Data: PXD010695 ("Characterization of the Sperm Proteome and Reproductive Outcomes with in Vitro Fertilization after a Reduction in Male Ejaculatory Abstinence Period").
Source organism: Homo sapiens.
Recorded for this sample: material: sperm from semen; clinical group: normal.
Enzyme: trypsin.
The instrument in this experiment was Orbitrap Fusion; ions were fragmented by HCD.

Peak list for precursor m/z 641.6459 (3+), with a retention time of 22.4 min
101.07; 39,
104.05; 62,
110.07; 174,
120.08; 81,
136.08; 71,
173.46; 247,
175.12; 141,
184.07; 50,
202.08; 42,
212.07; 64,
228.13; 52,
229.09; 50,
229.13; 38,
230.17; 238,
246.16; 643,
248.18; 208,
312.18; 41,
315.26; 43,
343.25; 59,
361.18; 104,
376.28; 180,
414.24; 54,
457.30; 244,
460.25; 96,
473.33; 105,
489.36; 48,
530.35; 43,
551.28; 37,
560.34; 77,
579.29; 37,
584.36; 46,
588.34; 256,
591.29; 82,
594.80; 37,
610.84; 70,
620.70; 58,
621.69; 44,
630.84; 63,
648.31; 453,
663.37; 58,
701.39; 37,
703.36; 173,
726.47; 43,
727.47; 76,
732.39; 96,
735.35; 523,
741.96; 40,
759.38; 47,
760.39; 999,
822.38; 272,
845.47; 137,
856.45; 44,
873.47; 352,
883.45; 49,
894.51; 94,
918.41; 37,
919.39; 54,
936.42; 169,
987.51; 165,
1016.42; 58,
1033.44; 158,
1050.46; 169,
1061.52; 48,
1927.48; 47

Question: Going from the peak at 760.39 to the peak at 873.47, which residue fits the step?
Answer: The spacing of 113.08 matches leucine or isoleucine (L/I), whose residue mass is 113.08.

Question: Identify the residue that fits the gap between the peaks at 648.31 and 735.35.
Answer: The residue mass of serine (S) is 87.03, which matches the gap of 87.04.

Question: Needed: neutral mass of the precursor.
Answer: 1921.916 Da, where the mass equals 3 times (m/z − 1.00728).

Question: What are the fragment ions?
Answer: 175.12 y1 +R | 246.16 y2 +A | 361.18 y3 +D | 460.25 y4 +V | 591.29 y5 +M | 648.31 y6 +G | 735.35 y7 +S | 822.38 y8 +S | 936.42 y9 +N | 1050.46 y10 +N | 343.25 b1 +(tmt)-I | 457.30 b2 +N | 588.34 b3 +M | 703.36 b4 +N(deam) | 760.39 b5 +G | 873.47 b6 +I | 987.51 b7 +N | 229.13 y2-NH3 | 918.41 y9-H2O | 919.39 y9-NH3 | 1033.44 y10-NH3 | 315.26 a1 | 560.34 a3 | 732.39 a5 | 845.47 a6 | 184.07 internal NS-H2O | 202.08 internal NS | 228.13 internal IN | 229.09 internal NN | 104.05 Imm-M | 230.17 cleaved tag

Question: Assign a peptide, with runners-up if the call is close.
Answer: (tmt)-INMN(deam)GINNSSGMVDAR
Match confidence: secure
Also possible: n/a

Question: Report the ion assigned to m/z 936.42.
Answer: It is y9 at m/z 936.42: the last 9 residues (NSSGMVDAR), charge 1+.

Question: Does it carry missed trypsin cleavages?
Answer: No missed sites.